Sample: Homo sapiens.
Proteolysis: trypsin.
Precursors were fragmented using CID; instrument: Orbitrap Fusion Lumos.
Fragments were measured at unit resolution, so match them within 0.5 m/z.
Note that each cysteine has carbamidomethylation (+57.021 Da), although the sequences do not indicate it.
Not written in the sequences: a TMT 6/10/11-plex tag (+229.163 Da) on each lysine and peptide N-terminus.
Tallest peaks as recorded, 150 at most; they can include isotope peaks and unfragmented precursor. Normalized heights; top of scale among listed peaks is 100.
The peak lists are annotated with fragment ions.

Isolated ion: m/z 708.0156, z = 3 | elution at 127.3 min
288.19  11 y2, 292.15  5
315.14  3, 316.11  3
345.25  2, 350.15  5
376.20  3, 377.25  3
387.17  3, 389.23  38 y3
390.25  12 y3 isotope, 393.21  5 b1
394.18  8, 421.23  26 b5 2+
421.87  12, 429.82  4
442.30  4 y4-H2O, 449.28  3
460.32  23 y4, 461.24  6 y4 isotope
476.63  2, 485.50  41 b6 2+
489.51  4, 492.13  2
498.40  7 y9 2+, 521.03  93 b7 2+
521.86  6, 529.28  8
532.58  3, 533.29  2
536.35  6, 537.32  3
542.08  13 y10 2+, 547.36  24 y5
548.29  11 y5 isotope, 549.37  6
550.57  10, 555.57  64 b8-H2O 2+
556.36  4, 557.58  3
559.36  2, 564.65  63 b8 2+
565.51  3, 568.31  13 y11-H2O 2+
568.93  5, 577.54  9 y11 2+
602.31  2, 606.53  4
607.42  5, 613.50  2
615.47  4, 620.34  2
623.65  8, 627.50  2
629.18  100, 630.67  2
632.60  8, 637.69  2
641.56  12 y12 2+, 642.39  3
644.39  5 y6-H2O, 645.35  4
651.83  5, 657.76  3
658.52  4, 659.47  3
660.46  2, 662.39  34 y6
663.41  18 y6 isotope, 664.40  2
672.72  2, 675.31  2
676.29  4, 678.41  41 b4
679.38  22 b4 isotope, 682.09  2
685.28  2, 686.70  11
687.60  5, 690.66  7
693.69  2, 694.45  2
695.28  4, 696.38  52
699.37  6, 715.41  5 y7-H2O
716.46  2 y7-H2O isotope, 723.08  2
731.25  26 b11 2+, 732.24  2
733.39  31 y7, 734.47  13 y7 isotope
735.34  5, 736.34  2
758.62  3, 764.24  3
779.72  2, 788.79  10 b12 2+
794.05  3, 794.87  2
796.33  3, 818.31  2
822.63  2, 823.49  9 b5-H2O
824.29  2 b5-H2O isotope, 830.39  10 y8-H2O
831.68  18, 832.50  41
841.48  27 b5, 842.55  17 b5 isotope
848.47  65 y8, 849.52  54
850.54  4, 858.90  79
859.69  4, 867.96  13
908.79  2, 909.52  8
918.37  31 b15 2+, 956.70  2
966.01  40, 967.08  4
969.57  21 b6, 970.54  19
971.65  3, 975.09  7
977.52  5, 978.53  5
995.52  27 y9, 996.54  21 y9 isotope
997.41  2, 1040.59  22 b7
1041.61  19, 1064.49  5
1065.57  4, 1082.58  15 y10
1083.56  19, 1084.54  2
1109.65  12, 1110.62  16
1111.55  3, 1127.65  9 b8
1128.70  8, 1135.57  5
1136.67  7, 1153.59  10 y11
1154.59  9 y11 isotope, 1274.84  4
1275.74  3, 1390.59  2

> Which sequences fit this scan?
1. YGDLYQASFDADSATLR - almost certain